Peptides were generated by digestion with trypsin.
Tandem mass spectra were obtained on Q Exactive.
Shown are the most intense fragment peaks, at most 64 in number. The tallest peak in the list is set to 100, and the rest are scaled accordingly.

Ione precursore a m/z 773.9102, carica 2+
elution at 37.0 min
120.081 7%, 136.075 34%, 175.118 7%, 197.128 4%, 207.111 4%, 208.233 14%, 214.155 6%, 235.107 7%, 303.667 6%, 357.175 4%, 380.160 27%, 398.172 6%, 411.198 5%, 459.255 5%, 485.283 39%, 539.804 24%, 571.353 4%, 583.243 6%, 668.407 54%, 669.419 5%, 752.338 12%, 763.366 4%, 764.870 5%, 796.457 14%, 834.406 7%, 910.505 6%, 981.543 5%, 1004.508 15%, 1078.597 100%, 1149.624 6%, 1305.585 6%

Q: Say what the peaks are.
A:
175.118  y1 +R
571.353  y5
668.407  y6 +P
796.457  y7 +Q
910.505  y8 +N
981.543  y9 +A
1078.597  y10 +P
539.804  y10²⁺
1149.624  y11 +A
235.107  b2 +FS
398.172  b3 +Y
380.160  b3-H2O
207.111  a2
411.198  int. PANQ
120.081  immonium F
136.075  immonium Y

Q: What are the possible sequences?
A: FSYAPANQPPSVIR
Estimated confidence: confident

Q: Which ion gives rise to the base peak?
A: m/z 1078.597 = y10; the last 10 residues (PANQPPSVIR), charge 1+.

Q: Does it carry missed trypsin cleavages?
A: Missed cleavages: none.

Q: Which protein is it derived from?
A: Purine nucleoside permease (WJ35_28305, A0A1B4LNT9, Burkholderia ubonensis), residues 228 to 241; the same sequence is also encoded elsewhere (other genes: 12).